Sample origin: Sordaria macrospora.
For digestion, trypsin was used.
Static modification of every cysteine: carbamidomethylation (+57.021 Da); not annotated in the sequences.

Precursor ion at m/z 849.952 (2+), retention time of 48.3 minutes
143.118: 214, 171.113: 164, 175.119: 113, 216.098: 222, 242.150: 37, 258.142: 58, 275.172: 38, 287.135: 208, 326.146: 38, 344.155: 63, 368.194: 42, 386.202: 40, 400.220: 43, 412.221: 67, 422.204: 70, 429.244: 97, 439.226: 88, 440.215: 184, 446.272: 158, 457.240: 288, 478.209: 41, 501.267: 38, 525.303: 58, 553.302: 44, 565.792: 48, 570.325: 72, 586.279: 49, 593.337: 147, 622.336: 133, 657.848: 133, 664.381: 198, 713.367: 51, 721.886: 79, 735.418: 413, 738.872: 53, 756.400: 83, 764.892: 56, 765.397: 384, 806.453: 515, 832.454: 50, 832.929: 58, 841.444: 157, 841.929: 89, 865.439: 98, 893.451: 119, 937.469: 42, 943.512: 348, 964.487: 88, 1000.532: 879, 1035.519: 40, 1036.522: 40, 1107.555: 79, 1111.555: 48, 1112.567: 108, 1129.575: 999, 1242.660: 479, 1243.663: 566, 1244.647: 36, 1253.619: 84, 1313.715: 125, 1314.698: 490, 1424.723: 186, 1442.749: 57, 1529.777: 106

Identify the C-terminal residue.
Arginine, symbol R.

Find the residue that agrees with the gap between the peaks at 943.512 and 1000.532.
The observed gap, 57.020, agrees with the residue mass of glycine (G), 57.021.

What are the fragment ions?
143.118 a2; 171.113 b2; 175.119 y1; 216.098 SQ internal; 258.142 b3; 287.135 SQA internal; 368.194 b4-H2O; 386.202 b4; 400.220 ISQA internal; 429.244 y4-NH3; 439.226 b5-H2O; 440.215 b5-NH3; 446.272 y4; 457.240 b5; 553.302 b6-NH3; 570.325 b6; 593.337 y5; 664.381 y6; 735.418 y7; 756.400 b8; 764.892 y15++; 806.453 y8; 841.444 prec-NH3++; 893.451 b9; 943.512 y9; 964.487 b10; 1000.532 y10; 1035.519 b11; 1036.522 b11 M+1; 1111.555 y11-H2O; 1112.567 y11-NH3; 1129.575 y11; 1242.660 y12; 1243.663 y12 M+1; 1253.619 b13; 1313.715 y13; 1424.723 y14-NH3

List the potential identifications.
GISQAIEGHAAAFGTLR
Probability: 0.99
Also possible: n/a

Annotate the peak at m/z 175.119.
m/z: 175.119 | Ion: y1 | Description: the last residue (R), charge 1+